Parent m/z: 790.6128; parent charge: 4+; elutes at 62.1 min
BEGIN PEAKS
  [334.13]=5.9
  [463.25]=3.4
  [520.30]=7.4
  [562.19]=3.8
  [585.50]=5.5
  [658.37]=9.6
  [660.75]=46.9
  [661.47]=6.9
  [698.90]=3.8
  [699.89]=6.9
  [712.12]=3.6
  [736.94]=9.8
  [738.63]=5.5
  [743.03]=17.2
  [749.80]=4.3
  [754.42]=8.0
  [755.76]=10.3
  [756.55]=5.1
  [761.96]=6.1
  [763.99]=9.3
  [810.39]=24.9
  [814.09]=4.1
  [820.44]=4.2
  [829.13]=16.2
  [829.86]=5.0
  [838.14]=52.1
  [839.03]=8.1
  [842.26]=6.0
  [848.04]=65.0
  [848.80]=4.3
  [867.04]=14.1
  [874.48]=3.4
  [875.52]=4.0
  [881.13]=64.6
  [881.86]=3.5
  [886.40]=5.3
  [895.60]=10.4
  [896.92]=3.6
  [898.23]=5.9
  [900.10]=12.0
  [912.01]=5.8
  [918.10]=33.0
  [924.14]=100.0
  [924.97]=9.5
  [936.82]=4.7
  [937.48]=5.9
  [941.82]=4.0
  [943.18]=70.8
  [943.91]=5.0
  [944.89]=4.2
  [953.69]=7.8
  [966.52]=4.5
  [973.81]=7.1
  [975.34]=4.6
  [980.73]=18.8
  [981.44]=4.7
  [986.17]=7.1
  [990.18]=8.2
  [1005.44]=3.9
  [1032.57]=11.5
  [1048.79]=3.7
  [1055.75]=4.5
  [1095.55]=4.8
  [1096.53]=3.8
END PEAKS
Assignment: FWEVISDEH(cam)GIDPTGSYHGDSDLQLER (0.20); alternatively FWEVISD(cam)EHGIDPTGSYHGDSDLQLER (0.20); alternatively FWEVISDEHGID(cam)PTGSYHGDSDLQLER (0.15); alternatively FWEVISDE(cam)HGIDPTGSYHGDSDLQLER (0.10)
Same sequence; the site is what is uncertain.
Observed mass: 3158.422 Da
Labelled peaks, taking the likeliest candidate:
BEGIN PEAKS
  [334.13]=5.9 b2
  [463.25]=3.4 b3
  [520.30]=7.4 ?
  [562.19]=3.8 b4
  [585.50]=5.5 ?
  [658.37]=9.6 y5
  [660.75]=46.9 ?
  [661.47]=6.9 ?
  [698.90]=3.8 ?
  [699.89]=6.9 ?
  [712.12]=3.6 ?
  [736.94]=9.8 ?
  [738.63]=5.5 ?
  [743.03]=17.2 ?
  [749.80]=4.3 ?
  [754.42]=8.0 ?
  [755.76]=10.3 ?
  [756.55]=5.1 ?
  [761.96]=6.1 ?
  [763.99]=9.3 ?
  [810.39]=24.9 ?
  [814.09]=4.1 ?
  [820.44]=4.2 ?
  [829.13]=16.2 y22+++ or y15-H2O++
  [829.86]=5.0 ?
  [838.14]=52.1 y15++
  [839.03]=8.1 ?
  [842.26]=6.0 ?
  [848.04]=65.0 ?
  [848.80]=4.3 ?
  [867.04]=14.1 y23+++
  [874.48]=3.4 ?
  [875.52]=4.0 ?
  [881.13]=64.6 ?
  [881.86]=3.5 ?
  [886.40]=5.3 ?
  [895.60]=10.4 y16++
  [896.92]=3.6 ?
  [898.23]=5.9 ?
  [900.10]=12.0 y24+++
  [912.01]=5.8 ?
  [918.10]=33.0 ?
  [924.14]=100.0 ?
  [924.97]=9.5 ?
  [936.82]=4.7 ?
  [937.48]=5.9 ?
  [941.82]=4.0 ?
  [943.18]=70.8 y25+++ or y17-H2O++
  [943.91]=5.0 ?
  [944.89]=4.2 ?
  [953.69]=7.8 ?
  [966.52]=4.5 ?
  [973.81]=7.1 ?
  [975.34]=4.6 y8
  [980.73]=18.8 y18++
  [981.44]=4.7 ?
  [986.17]=7.1 ?
  [990.18]=8.2 ?
  [1005.44]=3.9 ?
  [1032.57]=11.5 y9
  [1048.79]=3.7 ?
  [1055.75]=4.5 ?
  [1095.55]=4.8 ?
  [1096.53]=3.8 ?
END PEAKS

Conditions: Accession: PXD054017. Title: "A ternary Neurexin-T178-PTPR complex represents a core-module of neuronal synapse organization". Organisms in this study: Mus musculus and Rattus norvegicus. Experimental condition: material: brain membrane fraction; treatment: affinity purification with anti-GBRA1; method: Orbitrap Elite, CID top10. Enzymatic digestion was performed using trypsin. Fragment m/z values are accurate only to about 0.5.